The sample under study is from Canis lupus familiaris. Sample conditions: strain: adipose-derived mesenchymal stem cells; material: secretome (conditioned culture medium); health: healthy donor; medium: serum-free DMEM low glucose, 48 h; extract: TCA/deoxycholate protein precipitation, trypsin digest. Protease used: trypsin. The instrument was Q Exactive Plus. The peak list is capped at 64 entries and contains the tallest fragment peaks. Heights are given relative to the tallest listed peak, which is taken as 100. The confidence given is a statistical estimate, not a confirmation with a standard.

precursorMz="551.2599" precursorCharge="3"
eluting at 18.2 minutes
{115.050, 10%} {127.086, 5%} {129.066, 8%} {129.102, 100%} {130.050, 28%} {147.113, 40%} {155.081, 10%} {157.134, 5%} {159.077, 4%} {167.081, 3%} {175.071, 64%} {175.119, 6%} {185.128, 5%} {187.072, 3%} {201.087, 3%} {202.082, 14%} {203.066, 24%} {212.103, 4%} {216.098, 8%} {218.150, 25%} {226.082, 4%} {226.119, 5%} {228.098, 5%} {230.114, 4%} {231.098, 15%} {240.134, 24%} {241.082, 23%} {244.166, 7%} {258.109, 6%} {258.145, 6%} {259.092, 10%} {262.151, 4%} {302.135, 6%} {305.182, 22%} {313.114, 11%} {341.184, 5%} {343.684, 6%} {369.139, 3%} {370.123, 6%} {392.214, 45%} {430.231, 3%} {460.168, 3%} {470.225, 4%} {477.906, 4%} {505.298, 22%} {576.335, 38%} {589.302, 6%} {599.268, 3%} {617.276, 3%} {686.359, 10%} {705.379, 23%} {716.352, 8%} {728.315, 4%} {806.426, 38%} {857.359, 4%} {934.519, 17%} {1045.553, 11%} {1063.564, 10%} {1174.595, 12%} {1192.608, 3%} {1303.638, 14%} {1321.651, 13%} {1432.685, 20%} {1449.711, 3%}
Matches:
1. DSQEEEKTEALSSAK (0.99)
Mods: none
Chemical formula: C66H110N18O31
Precursor mass error: -0.3 ppm
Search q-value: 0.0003
Protein match: Gelsolin (GSN, A0A8I3P0N3)
Position in protein: 803-817
Species: Canis lupus
Observed mass: 1650.758 Da
Order not shown by the fragments: D1-S2
Ion assignments:
129.102 → y1-H2O
175.071 → a2
392.214 → y4
147.113 → y1
576.335 → y6
806.426 → y8
218.150 → y2
203.066 → b2
240.134 → EK-H2O internal
241.082 → EE-H2O internal
705.379 → y7
505.298 → y5
305.182 → y3
1432.685 → y13-NH3
934.519 → y9
231.098 → TE internal
1303.638 → y12-H2O
1321.651 → y12
1174.595 → y11-H2O
313.114 → b3-H2O
1045.553 → y10-H2O
259.092 → EE internal
1063.564 → y10
716.352 → y13-H2O++
216.098 → SQ internal
302.135 → TEA internal
258.109 → QE internal
258.145 → EK internal
157.134 → AL-CO internal
185.128 → AL internal
159.077 → SA internal
230.114 → QE-CO internal
1192.608 → y11
460.168 → b4
430.231 → KTEA internal
201.087 → EA internal
1449.711 → y13